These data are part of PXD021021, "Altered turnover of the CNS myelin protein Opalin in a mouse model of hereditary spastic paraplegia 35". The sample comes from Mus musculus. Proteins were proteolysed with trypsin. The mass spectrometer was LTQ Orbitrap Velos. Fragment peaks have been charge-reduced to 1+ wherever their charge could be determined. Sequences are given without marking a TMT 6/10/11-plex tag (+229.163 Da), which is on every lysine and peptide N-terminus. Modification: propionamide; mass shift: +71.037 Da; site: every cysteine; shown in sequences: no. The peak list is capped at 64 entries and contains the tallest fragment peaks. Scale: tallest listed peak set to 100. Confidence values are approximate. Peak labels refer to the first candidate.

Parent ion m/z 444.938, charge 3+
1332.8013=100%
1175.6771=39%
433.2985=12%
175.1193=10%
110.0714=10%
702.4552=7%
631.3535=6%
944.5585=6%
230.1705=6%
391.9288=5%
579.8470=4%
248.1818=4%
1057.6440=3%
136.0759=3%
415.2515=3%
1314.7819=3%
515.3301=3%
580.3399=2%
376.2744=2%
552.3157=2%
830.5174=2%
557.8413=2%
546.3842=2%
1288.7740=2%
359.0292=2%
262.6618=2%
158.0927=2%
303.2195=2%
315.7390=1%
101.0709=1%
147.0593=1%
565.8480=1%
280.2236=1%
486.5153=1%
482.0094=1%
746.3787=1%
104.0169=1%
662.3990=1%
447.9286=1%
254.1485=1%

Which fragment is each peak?
101.0709 -> imm Q | 158.0927 -> y1-NH3 | 175.1193 -> y1 | 230.1705 -> cleaved tag | 579.8470 -> b6++ | 631.3535 -> y5 | 702.4552 -> b2 | 746.3787 -> y6 | 830.5174 -> b3 | 944.5585 -> b4 | 1057.6440 -> b5 | 1332.8013 -> prec

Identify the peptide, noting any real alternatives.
{"KDQNLTR": 0.99}

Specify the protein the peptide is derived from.
Sodium- and chloride-dependent glycine transporter 1 (Slc6a9, P28571), residues 80 to 86.

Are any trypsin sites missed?
1; cleavage was missed after K1.

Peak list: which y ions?
y1, y5 and y6.